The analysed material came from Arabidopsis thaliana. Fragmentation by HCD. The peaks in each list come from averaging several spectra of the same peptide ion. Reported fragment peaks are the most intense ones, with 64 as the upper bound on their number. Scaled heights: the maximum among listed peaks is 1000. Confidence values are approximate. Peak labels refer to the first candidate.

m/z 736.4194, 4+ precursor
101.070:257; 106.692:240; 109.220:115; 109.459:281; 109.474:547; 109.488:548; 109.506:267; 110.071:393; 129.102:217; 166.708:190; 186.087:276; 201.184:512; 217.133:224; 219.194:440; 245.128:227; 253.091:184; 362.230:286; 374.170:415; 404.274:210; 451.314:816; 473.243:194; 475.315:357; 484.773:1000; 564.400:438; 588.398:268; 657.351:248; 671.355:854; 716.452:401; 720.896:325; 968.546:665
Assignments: 451.314 y1 +K[+304.2054], 564.400 y2 +I, 362.230 b1 +[+304.2054]-G, 475.315 b2 +I, 588.398 b3 +L, 716.452 b4 +Q, 968.546 b6 +HD, 484.773 b6++, 671.355 b9++ +PFE, 720.896 b10++ +V, 186.087 int(QG), 217.133 int(PF-CO), 245.128 int(PF), 253.091 int(HD), 374.170 int(PFE), 473.243 int(PFEV), 101.070 imm. Q, 110.071 imm. H
Hits: {"[+304.2054]-GILQHDPFEVLDQQGVGQLIK[+304.2054]": "probable, 90%"}
Mods: an iTRAQ 8-plex tag on the N-terminus and an iTRAQ 8-plex tag on K21
Chemical formula: C119[13C]14H216N34[15N]2O38
Calculated mass: 2941.6487 Da
From protein: Pyruvate, phosphate dikinase 1, chloroplastic (PPDK, O23404)
Location: 884-904
Order not shown by the fragments: H5-D6, P7-E9, L11-L19